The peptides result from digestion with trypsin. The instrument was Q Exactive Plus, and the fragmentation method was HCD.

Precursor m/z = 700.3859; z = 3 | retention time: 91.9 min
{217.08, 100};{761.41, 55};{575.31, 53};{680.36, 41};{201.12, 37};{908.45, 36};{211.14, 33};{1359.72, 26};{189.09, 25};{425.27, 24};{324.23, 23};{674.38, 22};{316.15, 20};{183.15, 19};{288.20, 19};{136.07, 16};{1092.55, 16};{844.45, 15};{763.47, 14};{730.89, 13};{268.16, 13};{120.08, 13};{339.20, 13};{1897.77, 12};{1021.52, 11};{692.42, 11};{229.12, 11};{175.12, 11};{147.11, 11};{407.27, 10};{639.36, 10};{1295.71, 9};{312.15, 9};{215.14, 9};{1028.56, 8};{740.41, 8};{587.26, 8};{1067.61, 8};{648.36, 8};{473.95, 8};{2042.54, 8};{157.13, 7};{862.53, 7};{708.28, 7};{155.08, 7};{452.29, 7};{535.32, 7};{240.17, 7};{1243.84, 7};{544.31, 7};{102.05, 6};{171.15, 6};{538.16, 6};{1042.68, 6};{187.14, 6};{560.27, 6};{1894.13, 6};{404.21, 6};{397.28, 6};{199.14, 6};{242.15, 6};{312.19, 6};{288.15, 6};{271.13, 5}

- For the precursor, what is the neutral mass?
  2098.136 Da, found by subtracting 1.00728 from the m/z and multiplying the difference by 3.

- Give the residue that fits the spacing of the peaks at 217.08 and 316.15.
  A difference of 99.07 is observed; it matches valine (V), residue mass 99.07.

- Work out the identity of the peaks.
    175.12 y1 +R
  288.20 y2 +I
  575.31 y5 +GTE
  674.38 y6 +V
  761.41 y7 +S
  908.45 y8 +M[Oxidation]
  1021.52 y9 +I
  1359.72 y13
  680.36 y13(2+)
  730.89 y14(2+) +T
  217.08 b2 +SE
  316.15 b3 +V
  639.36 b6 +PLL
  740.41 b7 +T
  844.45 y8-CH4SO
  648.36 y13-CH4SO(2+)
  189.09 a2
  288.15 a3
  155.08 internal PG
  183.15 internal PL-CO
  187.14 internal LT-CO
  201.12 internal EV-CO
  211.14 internal PL
  215.14 internal LT
  229.12 internal EV
  242.15 internal GIA
  268.16 internal PGI
  312.19 internal LTP
  324.23 internal PLL
  339.20 internal PGIA
  425.27 internal PLLT
  452.29 internal PGIAI
  102.05 immonium E

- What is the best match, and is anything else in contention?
  1. SEVPLLTPGIAIM[Oxidation]SVGTEIR [0.99]

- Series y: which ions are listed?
  y1, y2, y5, y6, y7, y8, y9, y13 and y14.

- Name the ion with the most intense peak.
  m/z 217.08 = b2; the first 2 residues (SE), charge 1+.

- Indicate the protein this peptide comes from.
  sucrose-phosphate phosphatase (AXG93_523s1040, A0A176VW22), residues 63 to 82 (not unique: other genes encoding it, 1).

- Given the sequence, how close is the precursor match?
  The calculated m/z is 700.3854, so the error is +0.7 ppm.